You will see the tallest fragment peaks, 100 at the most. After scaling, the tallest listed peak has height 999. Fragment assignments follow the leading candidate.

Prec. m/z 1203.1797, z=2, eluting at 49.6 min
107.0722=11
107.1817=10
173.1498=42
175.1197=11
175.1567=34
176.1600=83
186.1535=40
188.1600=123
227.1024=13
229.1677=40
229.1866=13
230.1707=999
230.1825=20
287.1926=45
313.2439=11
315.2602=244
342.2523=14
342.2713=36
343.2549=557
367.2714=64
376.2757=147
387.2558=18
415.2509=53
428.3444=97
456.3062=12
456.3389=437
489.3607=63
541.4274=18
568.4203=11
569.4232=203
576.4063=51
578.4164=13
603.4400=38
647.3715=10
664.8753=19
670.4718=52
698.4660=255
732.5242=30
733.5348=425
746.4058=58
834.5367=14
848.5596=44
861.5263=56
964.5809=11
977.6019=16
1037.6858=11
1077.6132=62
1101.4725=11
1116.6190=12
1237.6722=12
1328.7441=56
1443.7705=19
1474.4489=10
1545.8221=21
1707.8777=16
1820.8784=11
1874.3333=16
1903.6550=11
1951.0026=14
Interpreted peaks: 376.2757 is y1 +K[TMT6plex], 733.5348 is y2 +K[TMT6plex], 848.5596 is y3 +D, 977.6019 is y4 +E, 1328.7441 is y7 +TSY, 664.8753 is y7^2+, 1443.7705 is y8 +D, 1707.8777 is y10 +YT, 343.2549 is b1 +[TMT6plex]-L, 456.3389 is b2 +L, 569.4232 is b3 +L, 698.4660 is b4 +E, 861.5263 is b5 +Y, 1077.6132 is b7 +TD, 315.2602 is a1, 428.3444 is a2, 541.4274 is a3, 670.4718 is a4, 230.1707 is intact tag
Best candidate: [TMT6plex]-LLLEYTDTSYEDK[TMT6plex]K[TMT6plex]
ID confidence: confident, 99%
Modifications: a TMT 6/10/11-plex tag on the N-terminus, a TMT 6/10/11-plex tag on K13 and a TMT 6/10/11-plex tag on K14; Monoisotopic mass: 2404.3346 Da; Intensity explained: 77%; Cleavages seen: 11 of 13; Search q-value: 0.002; Measured neutral mass: 2404.345 Da; Stretches of unproven order: T8-Y10

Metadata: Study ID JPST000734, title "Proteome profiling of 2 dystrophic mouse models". The sample was sourced from Mus musculus. Experimental condition: strain: C57BL/6 background; material: tibialis anterior muscle; health: mixed: healthy and Duchenne muscular dystrophy models; time: 16 weeks of age; multiplexed genotypes: wild type, mdx, mdx52 (3 mice each); fraction: IEF fraction 40. Protease: trypsin. The measurements used Q Exactive as the mass spectrometer and HCD for fragmentation.